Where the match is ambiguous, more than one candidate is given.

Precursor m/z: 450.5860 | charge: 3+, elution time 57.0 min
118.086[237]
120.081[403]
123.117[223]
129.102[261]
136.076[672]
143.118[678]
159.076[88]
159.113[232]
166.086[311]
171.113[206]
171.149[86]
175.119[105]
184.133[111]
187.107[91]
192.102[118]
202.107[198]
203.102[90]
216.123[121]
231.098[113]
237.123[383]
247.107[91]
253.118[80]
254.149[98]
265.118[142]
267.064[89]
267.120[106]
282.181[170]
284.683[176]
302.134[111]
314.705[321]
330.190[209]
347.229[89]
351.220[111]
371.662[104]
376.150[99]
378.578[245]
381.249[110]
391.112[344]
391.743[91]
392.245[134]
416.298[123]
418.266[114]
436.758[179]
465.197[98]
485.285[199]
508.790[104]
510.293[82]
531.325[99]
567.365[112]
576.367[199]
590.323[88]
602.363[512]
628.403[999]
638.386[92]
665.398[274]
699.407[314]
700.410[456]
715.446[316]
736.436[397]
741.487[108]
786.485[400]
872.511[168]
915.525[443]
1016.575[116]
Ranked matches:
* AVYTEAIADIKR (firm)
Calculated mass: 1348.7351 Da; Error: +0.8 ppm; Cleavages seen: 9 of 11; Species: Homo sapiens; Precursor neutral mass: 1348.736 Da; Stretches of unproven order: A1-V2, I10-K11
Assignments: y1 = 175.119, y3 = 416.298, y4 = 531.325, y5 = 602.363, y6 = 715.446, y7 = 786.485, y8 = 915.525, y9 = 1016.575, y9^2 = 508.790, y10^2 = 590.323, b2 = 171.113, a2 = 143.118, int TEA = 302.134, int YTEA = 465.197, Y immonium = 136.076
Probably mixed in: ASLPLAVTK/2 at m/z 450.28, with b2 = 159.076, y3 = 347.229, y4 = 418.266, y6 = 628.403, y7 = 741.487

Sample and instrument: Sample species: Homo sapiens. No protease step here; the peptides were measured undigested. Acquisition: HCD on Orbitrap Fusion Lumos.